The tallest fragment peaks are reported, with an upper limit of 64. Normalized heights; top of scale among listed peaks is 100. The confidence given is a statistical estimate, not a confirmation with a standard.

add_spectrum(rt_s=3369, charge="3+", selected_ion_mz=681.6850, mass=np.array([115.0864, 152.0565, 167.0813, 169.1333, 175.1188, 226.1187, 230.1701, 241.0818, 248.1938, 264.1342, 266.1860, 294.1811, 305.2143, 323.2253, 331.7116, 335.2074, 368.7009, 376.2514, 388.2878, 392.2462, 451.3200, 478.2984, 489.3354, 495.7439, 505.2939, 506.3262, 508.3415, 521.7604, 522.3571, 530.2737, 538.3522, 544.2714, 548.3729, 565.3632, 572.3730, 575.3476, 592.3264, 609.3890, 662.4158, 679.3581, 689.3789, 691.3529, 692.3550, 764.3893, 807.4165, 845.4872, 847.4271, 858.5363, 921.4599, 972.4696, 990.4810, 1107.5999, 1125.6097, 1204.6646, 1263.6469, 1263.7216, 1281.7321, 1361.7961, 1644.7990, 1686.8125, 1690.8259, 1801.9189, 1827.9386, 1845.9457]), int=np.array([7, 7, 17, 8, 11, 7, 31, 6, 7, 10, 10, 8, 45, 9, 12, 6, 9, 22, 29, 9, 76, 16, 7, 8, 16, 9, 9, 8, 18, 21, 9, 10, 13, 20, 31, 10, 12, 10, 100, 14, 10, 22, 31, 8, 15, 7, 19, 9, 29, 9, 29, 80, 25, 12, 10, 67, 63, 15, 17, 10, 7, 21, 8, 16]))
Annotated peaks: 451.3200 -> y1 | 565.3632 -> y2 | 662.4158 -> y3 | 331.7116 -> y3^2+ | 858.5363 -> y5 | 478.2984 -> y6^2+ | 376.2514 -> b1 | 505.2939 -> b2 | 592.3264 -> b3 | 679.3581 -> b4 | 807.4165 -> b5 | 921.4599 -> b6 | 990.4810 -> b7-H3PO4 | 294.1811 -> int(PPV) | 305.2143 -> cleaved tag
Sequence: (tmtpro)-AESSQNS(ph)PPVPNK(tmtpro)
Posterior probability: 0.99
Could also be: none
Modifications: a TMTpro tag on the N-terminus, phosphorylation on S7 and a TMTpro tag on K13
Molecular formula: C72[13C]14H142N19[15N]4O31P
Matched intensity: 35%
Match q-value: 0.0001
Taxon: Mus musculus
Observed mass: 2042.033 Da
Residues whose order the peaks leave open: P9-V10

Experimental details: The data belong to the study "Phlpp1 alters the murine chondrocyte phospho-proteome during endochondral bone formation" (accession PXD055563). The sample originates from Mus musculus. The sample: material: chondrocytes; extract: phosphopeptide enriched (Fe-NTA); fraction: 05. Proteins were cut into peptides with trypsin. The mass spectrometer was Orbitrap Fusion Lumos.